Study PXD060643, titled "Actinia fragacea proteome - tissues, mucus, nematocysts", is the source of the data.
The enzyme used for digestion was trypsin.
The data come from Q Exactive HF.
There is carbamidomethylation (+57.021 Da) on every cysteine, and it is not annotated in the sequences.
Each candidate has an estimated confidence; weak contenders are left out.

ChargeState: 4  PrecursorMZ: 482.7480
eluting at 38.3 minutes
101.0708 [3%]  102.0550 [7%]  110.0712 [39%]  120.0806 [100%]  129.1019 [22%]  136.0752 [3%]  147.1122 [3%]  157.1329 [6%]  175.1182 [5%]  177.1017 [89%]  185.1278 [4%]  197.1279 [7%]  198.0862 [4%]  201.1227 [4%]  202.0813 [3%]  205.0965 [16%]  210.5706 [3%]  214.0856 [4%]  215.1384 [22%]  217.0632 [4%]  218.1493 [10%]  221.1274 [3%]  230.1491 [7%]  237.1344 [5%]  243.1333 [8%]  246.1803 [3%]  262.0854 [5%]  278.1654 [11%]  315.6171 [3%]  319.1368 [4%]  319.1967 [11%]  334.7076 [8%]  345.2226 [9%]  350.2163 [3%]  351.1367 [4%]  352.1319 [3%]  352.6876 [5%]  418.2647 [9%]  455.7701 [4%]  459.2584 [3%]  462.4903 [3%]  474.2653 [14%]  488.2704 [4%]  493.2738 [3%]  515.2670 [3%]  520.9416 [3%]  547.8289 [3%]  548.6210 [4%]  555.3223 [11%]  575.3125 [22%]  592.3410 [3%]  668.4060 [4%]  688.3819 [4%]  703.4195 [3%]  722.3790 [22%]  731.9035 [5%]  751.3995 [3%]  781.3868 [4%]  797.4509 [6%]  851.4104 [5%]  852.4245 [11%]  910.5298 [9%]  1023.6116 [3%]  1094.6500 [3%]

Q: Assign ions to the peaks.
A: 218.15 (y2 +KA), 319.20 (y3 +T), 418.26 (y4 +V), 555.32 (y5 +H), 278.17 (y5++), 668.41 (y6 +I), 334.71 (y6++), 797.45 (y7 +E), 910.53 (y8 +L), 455.77 (y8++), 1023.61 (y9 +I), 1094.65 (y10 +A), 547.83 (y10++), 688.38 (y13++ +SGH), 459.26 (y13+++), 731.90 (y14++ +S), 488.27 (y14+++), 205.10 (b2 +GF), 352.13 (b3 +M[+15.9949]), 201.12 (y2-NH3), 177.10 (a2), 157.13 (int AI-CO), 185.13 (int AI), 202.08 (int NS), 215.14 (int LE-CO), 230.15 (int TK), 237.13 (int HV), 243.13 (int LE), 262.09 (int M[+15.9949]N), 350.22 (int IHV), 493.27 (int LEIH), 102.06 (imm(E)), 110.07 (imm(H)), 120.08 (imm(F))

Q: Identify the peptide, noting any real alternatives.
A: GFM[+15.9949]NSSGHAILEIHVTKA (confidence 99%)

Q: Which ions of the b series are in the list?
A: b2 and b3.